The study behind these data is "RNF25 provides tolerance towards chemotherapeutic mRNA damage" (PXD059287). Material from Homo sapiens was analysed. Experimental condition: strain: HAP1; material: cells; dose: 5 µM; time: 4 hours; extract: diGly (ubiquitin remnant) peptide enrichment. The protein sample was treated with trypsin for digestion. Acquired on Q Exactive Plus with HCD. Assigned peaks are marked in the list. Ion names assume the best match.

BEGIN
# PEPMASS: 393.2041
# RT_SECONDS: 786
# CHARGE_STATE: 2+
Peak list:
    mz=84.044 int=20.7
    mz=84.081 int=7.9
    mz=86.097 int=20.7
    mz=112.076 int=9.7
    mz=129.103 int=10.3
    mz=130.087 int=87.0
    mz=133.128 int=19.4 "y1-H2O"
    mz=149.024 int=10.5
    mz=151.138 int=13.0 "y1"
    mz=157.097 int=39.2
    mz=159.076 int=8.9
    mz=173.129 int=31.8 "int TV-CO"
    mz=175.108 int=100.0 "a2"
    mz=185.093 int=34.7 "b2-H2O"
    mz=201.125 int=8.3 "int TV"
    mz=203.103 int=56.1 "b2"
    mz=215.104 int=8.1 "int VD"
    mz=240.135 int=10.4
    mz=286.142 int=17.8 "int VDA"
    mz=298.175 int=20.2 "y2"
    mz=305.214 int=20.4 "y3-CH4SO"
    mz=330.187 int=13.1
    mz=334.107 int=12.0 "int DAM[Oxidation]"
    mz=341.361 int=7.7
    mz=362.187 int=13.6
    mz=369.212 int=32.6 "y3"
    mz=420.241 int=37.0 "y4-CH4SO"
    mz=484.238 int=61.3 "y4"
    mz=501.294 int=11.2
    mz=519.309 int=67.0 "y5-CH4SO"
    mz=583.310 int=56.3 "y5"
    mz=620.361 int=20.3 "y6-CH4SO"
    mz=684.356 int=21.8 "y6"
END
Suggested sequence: TTVDAM[Oxidation]K[Label:2H(4)] (confidence 99%)
Modifications: oxidation on M6 and a SILAC label on K7; Matched intensity: 70%; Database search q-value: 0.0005; Precursor neutral mass: 784.394 Da